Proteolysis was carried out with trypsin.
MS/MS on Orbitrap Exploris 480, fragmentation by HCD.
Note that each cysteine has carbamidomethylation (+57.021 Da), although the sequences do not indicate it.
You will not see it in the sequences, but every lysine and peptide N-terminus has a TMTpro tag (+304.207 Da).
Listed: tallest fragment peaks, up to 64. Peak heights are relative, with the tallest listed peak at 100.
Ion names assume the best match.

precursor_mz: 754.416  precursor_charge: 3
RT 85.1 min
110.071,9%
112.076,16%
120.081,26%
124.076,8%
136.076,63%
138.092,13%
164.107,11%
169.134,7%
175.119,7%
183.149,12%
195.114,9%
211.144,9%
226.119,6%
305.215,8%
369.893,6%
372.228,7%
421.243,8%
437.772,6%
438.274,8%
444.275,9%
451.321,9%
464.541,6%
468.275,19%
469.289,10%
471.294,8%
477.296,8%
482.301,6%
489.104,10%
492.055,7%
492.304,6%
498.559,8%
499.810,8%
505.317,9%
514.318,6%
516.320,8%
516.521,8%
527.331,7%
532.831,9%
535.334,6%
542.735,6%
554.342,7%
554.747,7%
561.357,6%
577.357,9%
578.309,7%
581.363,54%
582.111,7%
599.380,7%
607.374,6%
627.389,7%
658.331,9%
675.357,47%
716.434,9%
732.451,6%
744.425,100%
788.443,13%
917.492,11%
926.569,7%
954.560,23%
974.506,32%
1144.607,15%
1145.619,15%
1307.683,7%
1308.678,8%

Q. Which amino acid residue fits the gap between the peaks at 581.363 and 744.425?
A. Here the gap is 163.062, a match for tyrosine (Y) with its residue mass of 163.063.

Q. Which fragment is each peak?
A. 744.425 [b_3], 136.076 [Imm-Y], 581.363 [b_2], 675.357 [y_6], 974.506 [y_9], 120.081 [Imm-F], 954.560 [b_5], 468.275 [b_1], 1145.619 [y_11 isotope], 1144.607 [y_11], 788.443 [y_7], 183.149 [internal PL-CO], 917.492 [y_8], 716.434 [a_3], 211.144 [internal PL], 658.331 [y_6-NH3], 305.215 [cleaved tag], 1308.678 [y_12 isotope], 578.309 [y_5], 175.119 [y_1], 1307.683 [y_12], 926.569 [a_5], 226.119 [internal PQ]

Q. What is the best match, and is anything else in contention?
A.
1. YLYPLYGLGELPQGFAR (very strong, 99%)